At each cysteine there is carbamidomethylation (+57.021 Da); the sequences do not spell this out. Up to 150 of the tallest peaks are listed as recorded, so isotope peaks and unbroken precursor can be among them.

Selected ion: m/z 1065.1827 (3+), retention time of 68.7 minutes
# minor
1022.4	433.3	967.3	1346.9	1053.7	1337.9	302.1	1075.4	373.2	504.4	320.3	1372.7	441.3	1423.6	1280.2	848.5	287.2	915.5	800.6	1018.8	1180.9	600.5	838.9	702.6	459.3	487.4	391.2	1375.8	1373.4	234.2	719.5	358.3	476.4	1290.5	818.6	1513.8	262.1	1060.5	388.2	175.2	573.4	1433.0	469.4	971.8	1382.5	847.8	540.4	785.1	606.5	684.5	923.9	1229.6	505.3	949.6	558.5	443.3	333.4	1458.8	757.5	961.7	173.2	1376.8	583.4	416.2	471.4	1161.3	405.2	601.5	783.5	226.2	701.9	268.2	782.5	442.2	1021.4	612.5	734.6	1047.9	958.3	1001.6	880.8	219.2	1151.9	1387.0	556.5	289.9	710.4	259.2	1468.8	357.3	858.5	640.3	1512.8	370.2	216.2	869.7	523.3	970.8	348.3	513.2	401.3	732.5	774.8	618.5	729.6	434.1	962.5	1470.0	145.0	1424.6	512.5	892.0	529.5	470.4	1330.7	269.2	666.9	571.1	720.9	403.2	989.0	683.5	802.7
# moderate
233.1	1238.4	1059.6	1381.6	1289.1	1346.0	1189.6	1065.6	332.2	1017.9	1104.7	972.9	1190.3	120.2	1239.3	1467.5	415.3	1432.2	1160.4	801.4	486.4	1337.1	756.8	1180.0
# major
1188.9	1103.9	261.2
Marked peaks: 120.2 [immonium F] | 175.2 [y1] | 233.1 [a2] | 261.2 [b2] | 332.2 [b3] | 415.3 [b4-H2O] | 416.2 [b4-H2O 13C] | 433.3 [b4] | 486.4 [b5-H2O] | 504.4 [b5] | 719.5 [b7] | 756.8 [y13++] | 801.4 [b8-NH3] | 848.5 [y7] | 1017.9 [y18++] | 1059.6 [parent-H2O+++] | 1103.9 [y20++] | 1160.4 [y21++ or b12] | 1180.0 [y22-H2O++ or y22-NH3++] | 1188.9 [y22++] | 1238.4 [y23++] | 1289.1 [y24++] | 1337.1 [y25-H2O++ or y25-NH3++] | 1346.0 [y25++] | 1381.6 [y26++] | 1432.2 [y27++] | 1467.5 [y28++] | 1512.8 [y13]
Likeliest peptide: LFATANTVGLGDTSGLYHGTQQINQGQMDR - 99%
Modifications: none
Molecular formula: C135H213N41O47S
Monoisotopic mass: 3192.5258 Da
Bonds covered: 12 of 29
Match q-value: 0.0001
From protein: Cobaltochelatase subunit CobS (cobS, A0A1S1NV46)
Protein positions: 180-209
Precursor neutral mass: 3192.526 Da
Order not shown by the fragments: L1-F2, G9-L10, G11-D12, T13-Y17, H18-I23, N24-D29

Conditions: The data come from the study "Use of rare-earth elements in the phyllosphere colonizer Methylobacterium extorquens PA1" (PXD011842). The sample was obtained from Methylorubrum extorquens PA1. Experimental condition: strain: PA1; material: bacterial cells. Proteins were subjected to digestion with trypsin. The fragmentation method was HCD, and the measurements were made on Orbitrap Fusion. Fragment tolerance: 0.5 m/z.